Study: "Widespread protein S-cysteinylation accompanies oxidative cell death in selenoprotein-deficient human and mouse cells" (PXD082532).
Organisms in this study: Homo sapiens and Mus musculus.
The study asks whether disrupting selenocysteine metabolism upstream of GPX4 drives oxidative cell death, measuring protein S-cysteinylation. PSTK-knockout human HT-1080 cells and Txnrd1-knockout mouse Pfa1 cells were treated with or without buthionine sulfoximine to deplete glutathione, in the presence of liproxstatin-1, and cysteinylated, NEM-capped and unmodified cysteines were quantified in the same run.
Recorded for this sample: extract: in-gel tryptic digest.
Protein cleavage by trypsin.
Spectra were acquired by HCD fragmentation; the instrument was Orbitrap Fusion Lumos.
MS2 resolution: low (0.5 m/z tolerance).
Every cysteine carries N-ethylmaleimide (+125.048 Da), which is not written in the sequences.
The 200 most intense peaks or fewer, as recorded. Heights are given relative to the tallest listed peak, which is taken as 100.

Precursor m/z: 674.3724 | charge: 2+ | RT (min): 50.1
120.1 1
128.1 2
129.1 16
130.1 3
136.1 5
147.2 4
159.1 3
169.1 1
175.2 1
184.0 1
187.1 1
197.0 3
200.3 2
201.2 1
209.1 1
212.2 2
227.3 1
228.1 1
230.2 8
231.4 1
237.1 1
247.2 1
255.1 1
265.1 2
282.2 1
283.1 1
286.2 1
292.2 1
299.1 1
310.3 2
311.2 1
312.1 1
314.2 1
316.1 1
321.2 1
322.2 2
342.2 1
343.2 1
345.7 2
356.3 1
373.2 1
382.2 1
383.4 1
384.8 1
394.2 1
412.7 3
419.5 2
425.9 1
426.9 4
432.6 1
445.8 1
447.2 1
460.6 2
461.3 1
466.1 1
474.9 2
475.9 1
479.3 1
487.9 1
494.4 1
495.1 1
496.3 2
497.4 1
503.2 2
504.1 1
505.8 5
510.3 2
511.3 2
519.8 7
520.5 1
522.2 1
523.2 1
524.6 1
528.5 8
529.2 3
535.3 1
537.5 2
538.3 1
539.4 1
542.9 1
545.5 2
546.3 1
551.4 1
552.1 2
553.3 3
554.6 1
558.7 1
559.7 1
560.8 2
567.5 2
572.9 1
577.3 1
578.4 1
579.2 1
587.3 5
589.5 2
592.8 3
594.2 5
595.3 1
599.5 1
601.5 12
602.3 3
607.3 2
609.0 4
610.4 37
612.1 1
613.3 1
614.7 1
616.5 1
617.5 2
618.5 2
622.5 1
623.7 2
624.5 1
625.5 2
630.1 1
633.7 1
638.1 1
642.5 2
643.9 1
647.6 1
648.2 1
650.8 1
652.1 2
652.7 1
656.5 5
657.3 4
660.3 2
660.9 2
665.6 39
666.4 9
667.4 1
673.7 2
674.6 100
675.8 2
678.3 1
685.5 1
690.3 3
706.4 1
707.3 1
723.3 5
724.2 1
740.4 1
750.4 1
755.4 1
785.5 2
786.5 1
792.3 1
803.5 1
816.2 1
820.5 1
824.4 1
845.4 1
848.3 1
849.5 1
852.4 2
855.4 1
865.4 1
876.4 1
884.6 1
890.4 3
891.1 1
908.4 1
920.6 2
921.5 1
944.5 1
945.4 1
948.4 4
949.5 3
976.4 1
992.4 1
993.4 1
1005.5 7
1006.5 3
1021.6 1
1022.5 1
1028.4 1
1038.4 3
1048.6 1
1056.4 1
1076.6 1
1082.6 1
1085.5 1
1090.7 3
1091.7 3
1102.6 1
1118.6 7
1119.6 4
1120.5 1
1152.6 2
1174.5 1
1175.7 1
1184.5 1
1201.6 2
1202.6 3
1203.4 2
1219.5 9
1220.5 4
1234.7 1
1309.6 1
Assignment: KTLDALIETESK [secure, 99%]
PTMs: none
Calculated mass: 1346.7293 Da
Error: +0.7 ppm
Share of listed intensity explained: 26%
Cleavages seen: 8 of 11
Observed mass: 1346.730 Da
Interpreted peaks:
mz,ion
665.6,precursor-18^2+
610.4,y11^2+
129.1,y1-18
601.5,b11^2+ or y11-18^2+
230.2,b2
1118.6,y10
1005.5,y9
147.2,y1
1119.6,y10 M+1
529.2,b5
890.4,y8
1006.5,y9 M+1
212.2,b2-18
884.6,b8
706.4,y6